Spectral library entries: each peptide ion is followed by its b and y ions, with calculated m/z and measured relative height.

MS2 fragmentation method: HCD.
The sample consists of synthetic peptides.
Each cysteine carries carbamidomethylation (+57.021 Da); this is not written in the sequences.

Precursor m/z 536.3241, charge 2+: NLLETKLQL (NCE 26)
132.1019 68 y1
228.1343 544 b2
260.1605 31 y2
341.2183 253 b3
373.2445 23 y3
422.7606 56 y7^2
470.2609 33 b4
470.7767 29 b8^2
479.3026 24 y8^2
501.3395 53 y4
571.3086 17 b5
602.3872 258 y5
699.4036 12 b6
731.4298 614 y6
812.4876 49 b7
844.5139 999 y7
940.5462 57 b8
957.5979 17 y8

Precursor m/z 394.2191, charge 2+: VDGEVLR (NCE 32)
175.1190 232 y1
215.1026 148 b2
272.1241 23 b3
288.2030 73 y2
387.2714 239 y3
401.1667 50 b4
516.3140 46 y4
573.3355 999 y5
688.3624 986 y6

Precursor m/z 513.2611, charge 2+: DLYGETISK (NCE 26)
147.1128 15 y1
229.1183 296 b2
234.1448 57 y2
347.2289 21 y3
392.1816 33 b3
399.2056 219 y7^2
448.2766 51 y4
449.2031 9 b4
455.7477 13 y8^2
577.3192 51 y5
578.2457 3 b5
634.3406 582 y6
679.2933 2 b6
792.3774 2 b7
797.4039 999 y7
879.4094 2 b8
910.4880 1 y8

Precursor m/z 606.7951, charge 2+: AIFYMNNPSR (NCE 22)
175.1190 39 y1
185.1284 431 b2
262.1510 23 y2
332.1969 323 b3
359.2037 232 y3
359.6687 13 y6^2
441.2003 56 y7^2
473.2467 118 y4
495.2602 127 b4
514.7346 999 y8^2
571.2766 43 y9^2
587.2896 385 y5
626.3007 50 b5
718.3301 644 y6
740.3436 25 b6
854.3865 33 b7
881.3934 604 y7
951.4393 7 b8
1028.4618 637 y8

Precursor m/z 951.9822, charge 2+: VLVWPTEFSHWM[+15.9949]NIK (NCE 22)
213.1598 197 b2
312.2282 491 b3
498.3075 320 b4
703.3321 621 y11^2
707.3545 120 y5
796.3718 999 y12^2
844.4134 102 y6
845.9059 377 y13^2
878.9294 121 b14^2
931.4454 133 y7
1059.5509 76 b9
1405.6569 934 y11
1690.8046 69 y13

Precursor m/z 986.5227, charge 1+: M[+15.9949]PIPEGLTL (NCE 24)
245.0954 46 b2
358.1795 197 b3
403.2551 4 y4
455.2323 10 b4
584.2748 71 b5
629.3505 999 y6
641.2963 30 b6
742.4345 122 y7
754.3804 193 b7
839.4873 14 y8
855.4280 98 b8

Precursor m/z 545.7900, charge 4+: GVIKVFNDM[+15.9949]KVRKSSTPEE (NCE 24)
148.0604 361 y1
157.0972 28 b2
270.1812 6 b3
277.1030 12 y2
374.1558 34 y3
398.2762 3 b4
436.5590 17 y11^3
497.3446 9 b5
540.3081 3 b14^3
561.9384 3 y14^3
569.3188 4 b15^3
580.8171 24 y10^2
594.9612 5 y15^3
603.0013 135 b16^3
624.3445 3 b11^2
635.3522 60 b17^3
637.6595 28 y16^3
644.4130 4 b6
675.3542 167 y17^3
678.3665 999 b18^3
711.8483 5 y12^2
768.8698 18 y13^2
873.4828 16 b8
891.9382 3 y15^2
903.9984 6 b16^2

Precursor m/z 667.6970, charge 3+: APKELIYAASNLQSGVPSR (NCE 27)
169.0972 19 b2
175.1190 48 y1
180.1055 14 y3^2
262.1510 15 y2
297.1921 26 b3
359.2037 769 y3
365.6957 39 y7^2
408.2367 22 b7^2
422.2378 24 y8^2
426.2347 18 b4
443.7553 77 b8^2
458.2722 81 y4
479.2738 51 b9^2
515.2936 413 y5
522.7899 38 b10^2
539.3188 87 b5
579.8113 72 b11^2
593.8124 11 y12^2
602.3256 999 y6
636.3533 160 b12^2
652.4028 224 b6
675.3441 14 y13^2
700.3826 29 b13^2
730.3842 785 y7
743.8986 17 b14^2
772.4094 13 b15^2
815.4662 193 b7
843.4683 188 y8
886.5033 190 b8
957.5112 235 y9
957.5404 235 b9
1044.5432 185 y10
1115.5803 63 y11
1158.6154 121 b11
1186.6174 24 y12
1271.6995 59 b12

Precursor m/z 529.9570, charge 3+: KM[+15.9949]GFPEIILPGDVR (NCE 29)
175.1190 48 y1
272.1479 242 y5^2
274.1874 327 y2
328.6899 33 y6^2
353.6651 26 b6^2
389.2143 12 y3
410.2071 69 b7^2
446.2358 66 y4
466.7491 9 b8^2
480.2275 67 b4
543.2885 999 y5
656.3726 228 y6
706.3229 289 b6
769.4567 116 y7
819.4069 523 b7
882.5407 10 y8
932.4910 244 b8
1045.5751 14 b9

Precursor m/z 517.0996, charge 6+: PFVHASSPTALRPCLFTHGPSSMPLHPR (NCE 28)
137.0817 21 y3^3
175.1190 330 y1
205.1190 215 y3^2
241.1315 479 b4^2
245.1284 202 b2
272.1717 819 y2
276.6501 291 b5^2
310.1874 428 y5^2
320.1661 231 b6^2
341.1798 195 y9^3
344.1969 181 b3
360.1869 49 y10^3
363.6821 106 b7^2
409.2306 570 y3
419.2236 39 y7^2
462.7323 93 b9^2
462.7396 93 y8^2
481.2558 343 b4
511.2660 291 y9^2
522.3147 219 y4
526.2733 56 y14^3
539.7767 286 y10^2
552.2929 264 b5
579.6168 47 y15^3
608.3062 169 y11^2
611.9678 47 y16^3
619.3674 999 y5
628.3259 114 b17^3
632.8435 86 b12^2
639.3250 104 b6
658.8300 73 y12^2
701.6962 71 y18^3
725.3703 220 b20^3
725.3752 220 y19^3
726.3569 161 b7
732.3643 44 y13^2
750.4080 88 y6
754.3810 169 b21^3
759.0577 367 y20^3
761.3852 125 b14^2
783.3917 117 b22^3
791.4087 169 y21^3
817.9272 110 b15^2
820.4193 53 y22^3
837.4399 102 y7
868.9216 55 y15^2
924.4574 113 b9
924.4720 113 y8
1021.5248 57 y9
1078.5463 72 y10

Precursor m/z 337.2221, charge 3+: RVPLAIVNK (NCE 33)
147.1128 656 y1
256.1768 999 b2
261.1557 401 y2
360.2242 197 y3
466.3136 257 b4
473.3082 60 y4
537.3508 154 b5
544.3453 92 y5

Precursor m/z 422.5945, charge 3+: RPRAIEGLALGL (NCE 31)
132.1019 414 y1
189.1234 316 y2
362.2166 62 b6^2
390.7274 192 b7^2
447.2694 509 b8^2
482.7880 999 b9^2
539.3300 157 b10^2
567.8408 221 b11^2
780.4475 41 b7
893.5316 73 b8
964.5687 152 b9

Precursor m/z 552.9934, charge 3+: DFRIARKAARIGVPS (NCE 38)
106.0499 209 y1
203.1026 999 y2
263.1026 39 b2
380.2166 77 b6^2
419.2037 42 b3
444.2641 18 b7^2
527.8276 47 y10^2
563.3462 70 y11^2
603.3250 28 b5
619.8882 161 y12^2
678.4045 23 b12^2
727.9388 16 b13^2
759.4260 30 b6
770.4519 61 y8
898.5469 82 y9